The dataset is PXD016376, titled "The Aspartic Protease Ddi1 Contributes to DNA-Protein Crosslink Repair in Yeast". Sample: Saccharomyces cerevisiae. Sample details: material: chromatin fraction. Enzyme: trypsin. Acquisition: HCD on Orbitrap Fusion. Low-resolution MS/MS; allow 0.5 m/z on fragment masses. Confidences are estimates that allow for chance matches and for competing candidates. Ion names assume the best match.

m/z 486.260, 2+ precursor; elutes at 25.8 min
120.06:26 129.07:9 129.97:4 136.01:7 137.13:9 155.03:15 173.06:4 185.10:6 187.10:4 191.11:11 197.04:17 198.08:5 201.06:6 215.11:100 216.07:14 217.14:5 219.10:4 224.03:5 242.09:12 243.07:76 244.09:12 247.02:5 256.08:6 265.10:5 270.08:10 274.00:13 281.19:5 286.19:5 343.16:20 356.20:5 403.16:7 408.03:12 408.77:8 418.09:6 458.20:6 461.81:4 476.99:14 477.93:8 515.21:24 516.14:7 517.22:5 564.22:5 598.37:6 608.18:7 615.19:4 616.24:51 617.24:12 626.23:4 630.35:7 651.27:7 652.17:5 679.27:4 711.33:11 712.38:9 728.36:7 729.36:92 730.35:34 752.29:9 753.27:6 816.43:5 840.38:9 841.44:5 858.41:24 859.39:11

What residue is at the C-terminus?
The residue is lysine (K).

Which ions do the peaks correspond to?
155.03 -> y1 +K(+8), 242.09 -> y2 +S, 343.16 -> y3 +T, 458.20 -> y4 +D, 515.21 -> y5 +G, 616.24 -> y6 +T, 729.36 -> y7 +L, 858.41 -> y8 +E, 243.07 -> b2 +LE, 356.20 -> b3 +L, 137.13 -> y1-H2O, 224.03 -> y2-H2O, 711.33 -> y7-H2O, 840.38 -> y8-H2O, 215.11 -> a2, 516.14 -> y5 M+1, 617.24 -> y6 M+1, 859.39 -> y8 M+1

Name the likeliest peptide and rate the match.
LELTGDTSK(+8)
Reliability: near certain
Lower-ranked matches: nothing close

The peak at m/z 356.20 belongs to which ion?
The peak at m/z 356.20 belongs to b3, i.e. the first 3 residues (LEL), charge 1+.